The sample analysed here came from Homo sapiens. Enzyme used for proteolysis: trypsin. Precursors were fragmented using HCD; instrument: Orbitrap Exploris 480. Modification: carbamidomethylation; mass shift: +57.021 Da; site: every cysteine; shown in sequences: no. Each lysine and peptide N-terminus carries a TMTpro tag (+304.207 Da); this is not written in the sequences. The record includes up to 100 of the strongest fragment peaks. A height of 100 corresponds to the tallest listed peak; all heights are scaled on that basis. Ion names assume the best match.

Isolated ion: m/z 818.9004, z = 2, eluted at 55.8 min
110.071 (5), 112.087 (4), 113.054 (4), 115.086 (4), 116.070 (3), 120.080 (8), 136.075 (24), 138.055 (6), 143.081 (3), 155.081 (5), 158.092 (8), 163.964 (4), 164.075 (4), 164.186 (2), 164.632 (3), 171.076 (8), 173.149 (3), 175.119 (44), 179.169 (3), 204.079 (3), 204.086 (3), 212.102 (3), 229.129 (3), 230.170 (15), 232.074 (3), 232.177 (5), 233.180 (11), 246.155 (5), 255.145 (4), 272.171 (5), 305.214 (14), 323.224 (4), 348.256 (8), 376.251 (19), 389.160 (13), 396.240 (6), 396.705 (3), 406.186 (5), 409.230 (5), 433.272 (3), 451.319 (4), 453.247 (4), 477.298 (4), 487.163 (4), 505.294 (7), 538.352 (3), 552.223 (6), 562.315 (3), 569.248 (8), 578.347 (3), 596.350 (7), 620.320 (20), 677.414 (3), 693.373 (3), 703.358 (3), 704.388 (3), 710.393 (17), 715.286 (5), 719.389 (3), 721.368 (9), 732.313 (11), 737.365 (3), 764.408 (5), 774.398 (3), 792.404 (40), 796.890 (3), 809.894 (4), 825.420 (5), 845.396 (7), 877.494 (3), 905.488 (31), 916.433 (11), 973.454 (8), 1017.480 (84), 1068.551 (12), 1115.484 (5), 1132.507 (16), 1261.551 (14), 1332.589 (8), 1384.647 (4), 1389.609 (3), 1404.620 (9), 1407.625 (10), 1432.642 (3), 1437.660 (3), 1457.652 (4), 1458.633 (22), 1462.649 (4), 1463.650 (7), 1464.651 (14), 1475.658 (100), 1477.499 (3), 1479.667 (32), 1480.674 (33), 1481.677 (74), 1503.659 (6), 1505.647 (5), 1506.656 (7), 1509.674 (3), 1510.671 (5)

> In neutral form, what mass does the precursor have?
With 1.00728 as the proton mass, (m/z − 1.00728) × 2 = 1635.786 Da.

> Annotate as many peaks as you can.
y1: 175.119
y2: 246.155
y3: 406.186
y4: 569.248
y5: 732.313
y6: 845.396
y7: 916.433
y8: 1017.480
y9: 1132.507
y10: 1261.551
b1: 376.251
b2: 505.294
b3: 620.320
b4: 721.368
b5: 792.404
b6: 905.488
b7: 1068.551
y1-NH3: 158.092
y2-NH3: 229.129
y3-NH3: 389.160
y4-NH3: 552.223
y5-NH3: 715.286
y9-NH3: 1115.484
b4-H2O: 703.358
b5-H2O: 774.398
a1: 348.256
a2: 477.298
a4: 693.373
a5: 764.408
a6: 877.494
parent-H2O++: 809.894
internal CA-CO: 204.079
internal CA: 232.074
internal YYC: 487.163
imm. R-NH3: 112.087
imm. Y: 136.075
tag ion: 305.214

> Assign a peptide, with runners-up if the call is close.
AEDTAIYYCAR - 0.99

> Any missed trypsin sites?
Zero.

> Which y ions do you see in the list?
y1, y2, y3, y4, y5, y6, y7, y8, y9 and y10.

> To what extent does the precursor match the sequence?
Theory gives m/z 818.9017; the error is then -1.5 ppm.

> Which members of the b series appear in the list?
b1, b2, b3, b4, b5, b6 and b7.